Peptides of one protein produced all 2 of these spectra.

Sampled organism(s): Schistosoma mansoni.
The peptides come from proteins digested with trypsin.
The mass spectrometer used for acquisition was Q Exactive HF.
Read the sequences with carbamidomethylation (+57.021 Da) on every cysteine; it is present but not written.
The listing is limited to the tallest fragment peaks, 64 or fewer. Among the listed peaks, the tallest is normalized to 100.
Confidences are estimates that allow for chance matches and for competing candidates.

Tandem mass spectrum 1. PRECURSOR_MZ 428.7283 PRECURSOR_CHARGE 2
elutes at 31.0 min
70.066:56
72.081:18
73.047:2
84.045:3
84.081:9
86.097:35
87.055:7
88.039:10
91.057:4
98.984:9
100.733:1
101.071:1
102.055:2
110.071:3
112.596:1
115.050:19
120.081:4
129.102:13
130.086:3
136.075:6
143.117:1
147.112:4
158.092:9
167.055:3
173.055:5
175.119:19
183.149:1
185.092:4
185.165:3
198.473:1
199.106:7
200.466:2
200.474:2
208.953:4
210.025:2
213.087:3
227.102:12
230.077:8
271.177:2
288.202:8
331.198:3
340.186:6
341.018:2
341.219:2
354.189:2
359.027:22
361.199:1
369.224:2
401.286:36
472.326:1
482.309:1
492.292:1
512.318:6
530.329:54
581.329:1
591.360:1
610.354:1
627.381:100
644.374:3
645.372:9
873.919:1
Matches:
1. GGDPELIR (0.99)
Ions assigned: 175.12 y1 +R, 288.20 y2 +I, 401.29 y3 +L, 530.33 y4 +E, 627.38 y5 +P, 115.05 b2 +GG, 230.08 b3 +D, 158.09 y1-17, 271.18 y2-17, 512.32 y4-18, 610.35 y5-17, 87.06 a2, 173.06 int(GD), 185.09 int(DP-28), 199.11 int(PE-28), 213.09 int(DP), 227.10 int(PE), 340.19 int(PEL), 70.07 imm. P, 84.05 imm. E-18, 86.10 imm. L/I, 88.04 imm. D, 102.06 imm. E

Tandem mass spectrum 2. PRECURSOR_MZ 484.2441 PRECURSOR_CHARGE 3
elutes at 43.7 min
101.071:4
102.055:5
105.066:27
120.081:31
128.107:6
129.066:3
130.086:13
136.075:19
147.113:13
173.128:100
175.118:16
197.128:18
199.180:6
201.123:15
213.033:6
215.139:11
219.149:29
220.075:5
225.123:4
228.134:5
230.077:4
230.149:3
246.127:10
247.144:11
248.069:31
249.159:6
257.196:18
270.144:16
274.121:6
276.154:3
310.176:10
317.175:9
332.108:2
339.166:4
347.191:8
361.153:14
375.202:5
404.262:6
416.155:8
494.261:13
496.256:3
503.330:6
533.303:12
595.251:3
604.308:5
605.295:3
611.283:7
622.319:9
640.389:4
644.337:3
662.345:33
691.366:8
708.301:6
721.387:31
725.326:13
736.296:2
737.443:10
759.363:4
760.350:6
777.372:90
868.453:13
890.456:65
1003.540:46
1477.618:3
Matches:
1. SLSCLIDEETKR (0.99)
Ions assigned: 175.12 y1 +R, 404.26 y3 +TK, 533.30 y4 +E, 662.35 y5 +E, 777.37 y6 +D, 890.46 y7 +I, 1003.54 y8 +L, 201.12 b2 +SL, 644.34 y5-18, 759.36 y6-18, 760.35 y6-17, 270.14 b3-18, 173.13 a2, 220.08 int(SC-28), 230.15 int(TK), 246.13 int(CL-28), 248.07 int(SC), 274.12 int(CL), 361.15 int(LSC), 102.06 imm. E

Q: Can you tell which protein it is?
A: serine--tRNA ligase (G4VIZ9).

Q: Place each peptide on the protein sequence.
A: GGDPELIR (13-20), SLSCLIDEETKR (107-118).

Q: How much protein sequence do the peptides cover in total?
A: 20 of 619 residues (3%).